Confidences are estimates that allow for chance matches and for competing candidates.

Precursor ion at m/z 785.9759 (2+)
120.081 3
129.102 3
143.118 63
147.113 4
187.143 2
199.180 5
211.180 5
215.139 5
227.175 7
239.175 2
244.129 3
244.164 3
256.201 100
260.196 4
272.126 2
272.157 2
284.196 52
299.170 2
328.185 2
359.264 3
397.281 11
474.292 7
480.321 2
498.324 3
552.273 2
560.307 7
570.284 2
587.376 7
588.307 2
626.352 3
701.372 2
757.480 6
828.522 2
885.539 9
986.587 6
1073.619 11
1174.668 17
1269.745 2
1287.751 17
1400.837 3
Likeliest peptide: (+57.02)-LLLTSTGAGIIDVIK [80%]; or something unlisted [20%]
Fragment annotation: 129.10: y1-H2O | 143.12: a1 | 147.11: y1 | 187.14: internal LT-CO | 199.18: internal LL-CO | 215.14: internal LT | 227.18: internal LL | 256.20: a2 | 260.20: y2 | 284.20: b2 | 299.17: internal GAGI | 328.19: internal IDV | 359.26: y3 | 397.28: b3 | 474.29: y4 | 480.32: b4-H2O | 498.32: b4 | 587.38: y5 | 757.48: y7 | 828.52: y8 | 885.54: y9 | 986.59: y10 | 1073.62: y11 | 1174.67: y12 | 1269.75: y13-H2O | 1287.75: y13 | 1400.84: y14

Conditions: Runs compare knockout and wild-type samples across two acquisition batches. The later batch pairs liver and lung samples from individual knockout and wild-type animals; the earlier batch splits samples into H and L groups. Conditions of this sample: material: lung. Digestion enzyme: trypsin. Spectra were acquired by HCD fragmentation.